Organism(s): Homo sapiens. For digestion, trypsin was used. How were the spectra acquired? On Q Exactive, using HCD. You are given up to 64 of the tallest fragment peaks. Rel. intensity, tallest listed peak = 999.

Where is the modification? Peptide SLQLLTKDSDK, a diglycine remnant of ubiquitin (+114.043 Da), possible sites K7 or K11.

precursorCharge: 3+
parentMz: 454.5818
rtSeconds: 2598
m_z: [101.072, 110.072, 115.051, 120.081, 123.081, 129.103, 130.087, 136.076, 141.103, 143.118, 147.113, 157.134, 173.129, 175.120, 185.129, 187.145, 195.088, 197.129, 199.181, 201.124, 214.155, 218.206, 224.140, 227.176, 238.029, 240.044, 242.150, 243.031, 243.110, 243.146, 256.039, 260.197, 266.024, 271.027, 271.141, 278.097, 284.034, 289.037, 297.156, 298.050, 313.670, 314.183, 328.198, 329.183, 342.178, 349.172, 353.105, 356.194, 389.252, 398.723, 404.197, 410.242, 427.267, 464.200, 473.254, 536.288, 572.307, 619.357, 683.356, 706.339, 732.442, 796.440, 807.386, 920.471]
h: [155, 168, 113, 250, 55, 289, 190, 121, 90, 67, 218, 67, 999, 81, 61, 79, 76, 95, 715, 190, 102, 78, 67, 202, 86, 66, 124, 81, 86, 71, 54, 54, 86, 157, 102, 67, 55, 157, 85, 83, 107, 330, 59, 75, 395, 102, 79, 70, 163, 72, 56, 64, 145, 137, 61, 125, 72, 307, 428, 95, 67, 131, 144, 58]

y1 at 147.113, y3 at 349.172 and y4 at 464.200 can be matched with the modification on K7, but not with it on K11. The location is K7: SLQLLTK[GG]DSDK.

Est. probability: 0.99
Assigned peaks: 173.129 = a2 | 129.103 = y1-H2O | 147.113 = y1 | 130.087 = y1-NH3 | 201.124 = b2 | 101.072 = immonium Q | 807.386 = y6 | 464.200 = y4 | 349.172 = y3 | 706.339 = y5 | 329.183 = b3 | 572.307 = y9-H2O(2+) | 920.471 = y7 | 404.197 = y6(2+)